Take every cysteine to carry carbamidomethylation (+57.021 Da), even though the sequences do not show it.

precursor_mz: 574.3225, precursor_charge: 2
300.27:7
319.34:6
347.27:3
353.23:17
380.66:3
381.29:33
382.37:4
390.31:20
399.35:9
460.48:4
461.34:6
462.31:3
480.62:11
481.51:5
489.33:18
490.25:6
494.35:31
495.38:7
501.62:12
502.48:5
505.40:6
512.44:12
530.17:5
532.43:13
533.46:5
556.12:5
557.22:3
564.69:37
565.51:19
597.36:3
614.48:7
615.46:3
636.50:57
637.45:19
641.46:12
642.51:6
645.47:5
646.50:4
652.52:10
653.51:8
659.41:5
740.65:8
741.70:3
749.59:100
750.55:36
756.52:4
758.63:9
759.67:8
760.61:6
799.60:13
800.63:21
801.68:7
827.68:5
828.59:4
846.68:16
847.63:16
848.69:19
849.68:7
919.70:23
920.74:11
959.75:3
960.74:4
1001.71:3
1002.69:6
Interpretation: EVAVLFVNEK - 99%
PTMs: none; Molecular formula: C53H86N12O16; Theoretical neutral mass: 1146.6285 Da; Precursor error: +1.7 ppm; Neutral mass: 1146.630 Da
Peaks accounted for: y3 = 390.31, y4 = 489.33, y5 = 636.50, y6 = 749.59, y7 = 848.69, y8 = 919.70, y8^2 = 460.48, b3 = 300.27, b4 = 399.35, b5 = 512.44, b6 = 659.41, b7 = 758.63, b4-H2O = 381.29, b5-H2O = 494.35, b6-H2O = 641.46, b7-H2O = 740.65, y4 iso1 = 490.25, b5-H2O iso1 = 495.38, y5 iso1 = 637.45, b6-H2O iso1 = 642.51, b7-H2O iso1 = 741.70, y6 iso1 = 750.55, y7 iso1 = 849.68, y8 iso1 = 920.74

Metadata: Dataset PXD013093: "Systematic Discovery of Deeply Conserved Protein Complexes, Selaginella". The sample material stems from Selaginella moellendorffii. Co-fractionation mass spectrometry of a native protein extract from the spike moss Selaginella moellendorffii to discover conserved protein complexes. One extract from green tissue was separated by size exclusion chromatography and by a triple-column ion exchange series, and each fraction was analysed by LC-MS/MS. The digesting enzyme was trypsin. Instrument: Orbitrap Fusion Lumos. Fragment masses are of low resolution, good to about 0.5 m/z.